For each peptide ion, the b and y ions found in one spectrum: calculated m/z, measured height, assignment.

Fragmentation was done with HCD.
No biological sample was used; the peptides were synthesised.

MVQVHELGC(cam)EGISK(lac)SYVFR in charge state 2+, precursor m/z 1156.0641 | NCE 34
1) 175.12;0.86 y1+
2) 231.12;0.31 b2+
3) 322.19;0.16 y2+
4) 359.17;1.00 b3+
5) 458.24;0.13 b4+
6) 595.30;0.25 b5+
7) 671.35;0.25 y5+
8) 724.34;0.53 b6+
9) 837.43;0.18 b7+
10) 958.50;0.27 y7+
11) 1128.60;0.33 y9+
12) 1257.65;0.23 y10+
13) 1474.70;0.21 y12+

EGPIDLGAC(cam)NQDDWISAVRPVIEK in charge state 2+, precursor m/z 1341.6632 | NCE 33
1) 147.11;0.06 y1+
2) 187.07;0.08 b2+
3) 276.16;0.08 y2+
4) 284.12;0.17 b3+
5) 389.24;0.15 y3+
6) 397.21;0.05 b4+
7) 512.24;0.18 b5+
8) 585.36;0.37 y5+
9) 625.32;0.04 b6+
10) 682.34;0.06 b7+
11) 741.46;0.49 y6+
12) 753.38;0.10 b8+
13) 840.53;0.21 y7+
14) 911.57;0.38 y8+
15) 965.48;0.07 y16++
16) 998.60;1.00 y9+
17) 1001.00;0.08 y17++
18) 1029.51;0.12 y18++
19) 1086.05;0.29 y19++
20) 1111.68;0.44 y10+
21) 1143.56;0.13 y20++
22) 1248.63;0.05 y22++
23) 1268.61;0.06 b23++
24) 1297.76;0.78 y11+
25) 1412.79;0.41 y12+
26) 1527.82;0.26 y13+
27) 1655.88;0.15 y14+
28) 1769.92;0.16 y15+
29) 1929.95;0.21 y16+

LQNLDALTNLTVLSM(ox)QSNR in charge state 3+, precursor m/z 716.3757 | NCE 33
1) 175.12;0.32 y1+
2) 242.15;0.55 b2+
3) 289.16;0.15 y2+
4) 356.19;0.31 b3+
5) 369.66;0.09 y6++
6) 376.19;0.15 y3+
7) 426.21;0.11 y7++
8) 469.28;0.10 b4+
9) 504.25;0.33 y4+
10) 584.30;0.15 b5+
11) 651.29;0.25 y5+
12) 655.34;0.34 b6+
13) 738.32;1.00 y6+
14) 768.43;0.15 b7+
15) 851.40;0.91 y7+
16) 869.47;0.12 b8+
17) 950.47;0.58 y8+
18) 983.52;0.12 b9+
19) 1051.52;0.56 y9+
20) 1096.60;0.12 b10+
21) 1164.60;0.12 y10+
22) 1278.65;0.09 y11+
23) 1379.69;0.05 y12+

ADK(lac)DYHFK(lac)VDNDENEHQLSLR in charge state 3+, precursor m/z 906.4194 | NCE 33
1) 175.12;1.00 y1+
2) 187.07;0.14 b2+
3) 288.20;0.20 y2+
4) 375.24;0.34 y3+
5) 377.22;0.20 y6++
6) 488.32;0.41 y4+
7) 498.76;0.17 y8++
8) 616.38;0.18 y5+
9) 753.44;0.21 y6+
10) 802.34;0.25 b6+
11) 1149.52;0.23 b8+